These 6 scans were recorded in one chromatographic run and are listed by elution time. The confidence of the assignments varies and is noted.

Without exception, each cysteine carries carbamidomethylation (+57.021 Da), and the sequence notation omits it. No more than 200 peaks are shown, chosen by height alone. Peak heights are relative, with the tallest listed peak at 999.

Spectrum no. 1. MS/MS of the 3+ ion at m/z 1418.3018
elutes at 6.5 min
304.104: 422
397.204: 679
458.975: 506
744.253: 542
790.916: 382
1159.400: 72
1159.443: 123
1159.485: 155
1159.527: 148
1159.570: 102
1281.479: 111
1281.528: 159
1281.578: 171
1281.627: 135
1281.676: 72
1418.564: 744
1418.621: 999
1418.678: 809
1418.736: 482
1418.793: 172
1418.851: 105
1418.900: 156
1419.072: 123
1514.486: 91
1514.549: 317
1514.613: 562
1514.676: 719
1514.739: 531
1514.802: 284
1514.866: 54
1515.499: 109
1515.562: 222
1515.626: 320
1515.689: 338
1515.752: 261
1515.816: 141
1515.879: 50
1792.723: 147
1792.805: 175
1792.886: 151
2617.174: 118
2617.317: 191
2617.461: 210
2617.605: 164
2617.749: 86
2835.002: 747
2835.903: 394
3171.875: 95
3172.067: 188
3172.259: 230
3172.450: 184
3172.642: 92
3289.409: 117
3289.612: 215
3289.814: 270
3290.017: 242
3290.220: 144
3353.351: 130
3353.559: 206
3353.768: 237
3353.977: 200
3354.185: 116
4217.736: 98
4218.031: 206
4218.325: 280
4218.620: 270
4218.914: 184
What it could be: unassigned

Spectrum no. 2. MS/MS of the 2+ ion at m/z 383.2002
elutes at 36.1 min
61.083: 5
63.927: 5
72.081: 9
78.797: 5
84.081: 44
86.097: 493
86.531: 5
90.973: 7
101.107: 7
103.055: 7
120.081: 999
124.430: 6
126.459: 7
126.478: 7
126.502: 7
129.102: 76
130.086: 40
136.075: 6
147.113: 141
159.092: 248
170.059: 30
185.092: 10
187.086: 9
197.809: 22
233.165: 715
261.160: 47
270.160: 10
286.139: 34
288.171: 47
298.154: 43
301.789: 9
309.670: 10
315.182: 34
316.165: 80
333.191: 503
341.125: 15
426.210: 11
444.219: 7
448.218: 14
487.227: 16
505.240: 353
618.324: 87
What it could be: no reliable match

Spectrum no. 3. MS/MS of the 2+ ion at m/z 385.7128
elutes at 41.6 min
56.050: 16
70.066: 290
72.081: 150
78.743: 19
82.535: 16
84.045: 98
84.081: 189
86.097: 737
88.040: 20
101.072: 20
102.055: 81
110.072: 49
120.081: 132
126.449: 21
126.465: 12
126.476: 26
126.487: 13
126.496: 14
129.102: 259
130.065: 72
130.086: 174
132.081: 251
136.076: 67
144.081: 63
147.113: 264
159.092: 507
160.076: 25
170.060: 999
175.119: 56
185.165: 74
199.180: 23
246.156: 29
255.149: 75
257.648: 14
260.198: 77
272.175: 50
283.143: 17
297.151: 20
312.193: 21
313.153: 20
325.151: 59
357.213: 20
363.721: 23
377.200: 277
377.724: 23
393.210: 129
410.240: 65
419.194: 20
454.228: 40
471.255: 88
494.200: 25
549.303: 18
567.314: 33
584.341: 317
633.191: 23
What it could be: not identified

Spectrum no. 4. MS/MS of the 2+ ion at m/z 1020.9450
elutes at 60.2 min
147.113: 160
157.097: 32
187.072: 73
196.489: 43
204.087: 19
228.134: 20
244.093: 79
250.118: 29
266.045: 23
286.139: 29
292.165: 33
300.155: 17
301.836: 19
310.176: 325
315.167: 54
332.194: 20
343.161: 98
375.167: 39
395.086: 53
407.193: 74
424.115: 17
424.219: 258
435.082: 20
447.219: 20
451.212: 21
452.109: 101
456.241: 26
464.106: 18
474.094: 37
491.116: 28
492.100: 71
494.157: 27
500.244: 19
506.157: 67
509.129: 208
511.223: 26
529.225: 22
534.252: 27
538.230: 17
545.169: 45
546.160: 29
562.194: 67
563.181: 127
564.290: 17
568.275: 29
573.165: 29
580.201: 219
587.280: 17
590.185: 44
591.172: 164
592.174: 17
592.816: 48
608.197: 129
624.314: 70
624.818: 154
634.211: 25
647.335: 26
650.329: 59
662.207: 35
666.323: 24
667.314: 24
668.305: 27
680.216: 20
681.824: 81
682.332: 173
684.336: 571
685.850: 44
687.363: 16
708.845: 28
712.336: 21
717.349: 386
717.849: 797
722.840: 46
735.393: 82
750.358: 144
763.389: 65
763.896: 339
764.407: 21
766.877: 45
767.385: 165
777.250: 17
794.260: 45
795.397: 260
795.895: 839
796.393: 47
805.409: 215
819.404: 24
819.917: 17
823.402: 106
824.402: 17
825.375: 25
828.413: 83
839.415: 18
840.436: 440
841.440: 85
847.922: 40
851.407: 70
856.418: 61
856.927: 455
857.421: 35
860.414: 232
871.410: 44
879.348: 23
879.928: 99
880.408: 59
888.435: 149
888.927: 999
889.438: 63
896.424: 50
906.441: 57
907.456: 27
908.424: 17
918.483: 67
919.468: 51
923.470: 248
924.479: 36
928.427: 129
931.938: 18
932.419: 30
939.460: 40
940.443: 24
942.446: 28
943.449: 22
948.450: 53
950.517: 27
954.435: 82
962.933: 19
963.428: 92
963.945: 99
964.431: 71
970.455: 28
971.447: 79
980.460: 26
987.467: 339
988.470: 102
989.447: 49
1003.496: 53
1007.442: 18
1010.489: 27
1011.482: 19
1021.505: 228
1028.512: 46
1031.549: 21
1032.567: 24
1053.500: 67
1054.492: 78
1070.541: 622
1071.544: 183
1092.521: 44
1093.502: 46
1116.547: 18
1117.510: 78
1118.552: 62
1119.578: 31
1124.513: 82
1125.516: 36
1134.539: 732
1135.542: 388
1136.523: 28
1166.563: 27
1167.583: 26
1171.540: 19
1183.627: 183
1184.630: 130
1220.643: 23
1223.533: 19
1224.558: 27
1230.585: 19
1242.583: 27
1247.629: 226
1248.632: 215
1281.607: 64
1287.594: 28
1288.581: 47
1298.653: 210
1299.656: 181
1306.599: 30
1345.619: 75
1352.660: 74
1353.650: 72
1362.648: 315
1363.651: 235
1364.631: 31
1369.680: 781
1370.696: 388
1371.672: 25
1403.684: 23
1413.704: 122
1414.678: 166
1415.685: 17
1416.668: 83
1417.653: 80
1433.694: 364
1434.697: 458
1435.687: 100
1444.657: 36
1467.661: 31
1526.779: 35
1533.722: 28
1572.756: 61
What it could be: unassigned
Seems to contain ions of: YGLSGESQTSLIGTLSDGQK, charge 2, m/z 1021.01; its peaks: y(1) 147.11, y(3) 332.19, y(4) 447.22, y(5) 534.25, y(6) 647.34, y(8) 805.41, y(9) 918.48

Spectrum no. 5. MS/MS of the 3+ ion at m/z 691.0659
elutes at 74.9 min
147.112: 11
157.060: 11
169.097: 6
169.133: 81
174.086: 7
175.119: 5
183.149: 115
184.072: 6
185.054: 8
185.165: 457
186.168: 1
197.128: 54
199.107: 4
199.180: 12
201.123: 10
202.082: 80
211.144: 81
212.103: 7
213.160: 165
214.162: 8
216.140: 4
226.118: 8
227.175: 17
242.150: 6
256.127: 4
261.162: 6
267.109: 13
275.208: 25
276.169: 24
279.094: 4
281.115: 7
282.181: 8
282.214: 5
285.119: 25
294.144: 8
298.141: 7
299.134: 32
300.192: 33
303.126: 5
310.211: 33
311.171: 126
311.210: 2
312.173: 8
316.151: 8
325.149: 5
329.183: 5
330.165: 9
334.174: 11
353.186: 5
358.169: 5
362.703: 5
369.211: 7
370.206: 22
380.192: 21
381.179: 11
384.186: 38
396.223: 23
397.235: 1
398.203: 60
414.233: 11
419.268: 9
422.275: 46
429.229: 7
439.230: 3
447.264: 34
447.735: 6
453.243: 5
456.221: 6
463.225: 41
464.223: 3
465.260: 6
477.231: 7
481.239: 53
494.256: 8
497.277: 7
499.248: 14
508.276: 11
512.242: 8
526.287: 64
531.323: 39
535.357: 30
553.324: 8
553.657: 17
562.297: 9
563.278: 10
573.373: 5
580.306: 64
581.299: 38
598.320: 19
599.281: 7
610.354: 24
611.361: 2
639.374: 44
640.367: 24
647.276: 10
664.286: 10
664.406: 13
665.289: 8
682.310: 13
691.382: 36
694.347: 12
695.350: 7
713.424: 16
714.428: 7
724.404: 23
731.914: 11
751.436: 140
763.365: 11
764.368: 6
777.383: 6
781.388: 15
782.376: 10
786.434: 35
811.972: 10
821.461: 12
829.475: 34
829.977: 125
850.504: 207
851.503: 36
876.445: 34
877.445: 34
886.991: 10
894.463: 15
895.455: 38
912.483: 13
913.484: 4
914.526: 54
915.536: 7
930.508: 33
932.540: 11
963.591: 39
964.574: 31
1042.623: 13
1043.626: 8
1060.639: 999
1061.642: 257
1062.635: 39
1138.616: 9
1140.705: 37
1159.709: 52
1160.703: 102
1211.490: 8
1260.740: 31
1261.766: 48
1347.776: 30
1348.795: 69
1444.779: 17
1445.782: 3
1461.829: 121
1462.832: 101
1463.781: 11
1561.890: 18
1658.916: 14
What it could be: no reliable match

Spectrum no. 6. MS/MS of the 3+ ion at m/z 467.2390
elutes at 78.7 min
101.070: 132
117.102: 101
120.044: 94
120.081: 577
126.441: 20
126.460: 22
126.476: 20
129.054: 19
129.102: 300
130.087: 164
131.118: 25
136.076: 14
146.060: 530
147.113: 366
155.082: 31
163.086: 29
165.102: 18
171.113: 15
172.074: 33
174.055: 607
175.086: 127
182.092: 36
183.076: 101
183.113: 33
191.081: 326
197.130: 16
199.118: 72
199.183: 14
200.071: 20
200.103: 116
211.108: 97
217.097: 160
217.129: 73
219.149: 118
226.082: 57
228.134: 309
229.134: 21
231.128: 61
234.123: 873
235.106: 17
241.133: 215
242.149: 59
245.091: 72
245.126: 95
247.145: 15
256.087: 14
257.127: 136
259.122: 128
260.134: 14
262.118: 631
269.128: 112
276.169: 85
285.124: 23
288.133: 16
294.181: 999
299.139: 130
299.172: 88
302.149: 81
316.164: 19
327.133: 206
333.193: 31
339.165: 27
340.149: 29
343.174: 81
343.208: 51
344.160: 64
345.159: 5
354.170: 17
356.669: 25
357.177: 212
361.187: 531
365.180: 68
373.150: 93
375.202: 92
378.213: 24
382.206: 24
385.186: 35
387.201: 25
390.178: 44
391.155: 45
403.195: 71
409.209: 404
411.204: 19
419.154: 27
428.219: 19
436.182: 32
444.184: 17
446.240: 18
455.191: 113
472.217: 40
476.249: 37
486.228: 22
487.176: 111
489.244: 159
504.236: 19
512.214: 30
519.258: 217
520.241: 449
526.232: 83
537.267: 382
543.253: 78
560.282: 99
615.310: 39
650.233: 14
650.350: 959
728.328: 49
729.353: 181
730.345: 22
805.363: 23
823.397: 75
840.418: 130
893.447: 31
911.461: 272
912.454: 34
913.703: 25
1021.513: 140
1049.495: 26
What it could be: unassigned

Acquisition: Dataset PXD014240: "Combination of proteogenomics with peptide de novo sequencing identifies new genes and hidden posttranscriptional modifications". The sample comes from Sordaria macrospora. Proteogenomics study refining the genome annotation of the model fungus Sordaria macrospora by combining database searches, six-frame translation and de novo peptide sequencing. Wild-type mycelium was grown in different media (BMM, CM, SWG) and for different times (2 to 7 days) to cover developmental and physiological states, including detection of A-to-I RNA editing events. Sample conditions: strain: R19027 (wild type); genotype: wild type; genome: PRJNA391581; material: mycelium; time: 7 days; medium: BMM liquid medium; method: trypsin digestion, pH 8. The digest was prepared with trypsin.